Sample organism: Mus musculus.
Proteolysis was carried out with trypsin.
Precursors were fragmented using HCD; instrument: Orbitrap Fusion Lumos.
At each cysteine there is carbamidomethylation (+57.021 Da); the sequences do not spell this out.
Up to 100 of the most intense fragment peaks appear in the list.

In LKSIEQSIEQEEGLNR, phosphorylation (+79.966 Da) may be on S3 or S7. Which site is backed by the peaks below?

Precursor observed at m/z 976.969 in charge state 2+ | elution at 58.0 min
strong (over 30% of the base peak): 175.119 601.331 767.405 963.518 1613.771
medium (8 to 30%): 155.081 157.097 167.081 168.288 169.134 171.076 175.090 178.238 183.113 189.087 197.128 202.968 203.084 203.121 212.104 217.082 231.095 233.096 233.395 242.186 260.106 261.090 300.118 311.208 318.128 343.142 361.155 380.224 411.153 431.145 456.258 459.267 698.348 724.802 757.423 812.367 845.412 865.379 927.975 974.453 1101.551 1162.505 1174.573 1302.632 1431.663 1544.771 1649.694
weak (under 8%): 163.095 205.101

LKS[+79.9663]IEQSIEQEEGLNR, with S3 as the site. Checked against y10 at 1174.573, y11 at 1302.632 and y12 at 1431.663: S3 fits, no fit for S7.

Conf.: 99%
Peak labels:
m/z 175.119: y1
m/z 242.186: b2
m/z 311.208: b3-H3PO4
m/z 459.267: y4
m/z 845.412: y7
m/z 927.975: p-H3PO4^2+
m/z 974.453: y8
m/z 1174.573: y10
m/z 1302.632: y11
m/z 1431.663: y12
m/z 1613.771: y14-H3PO4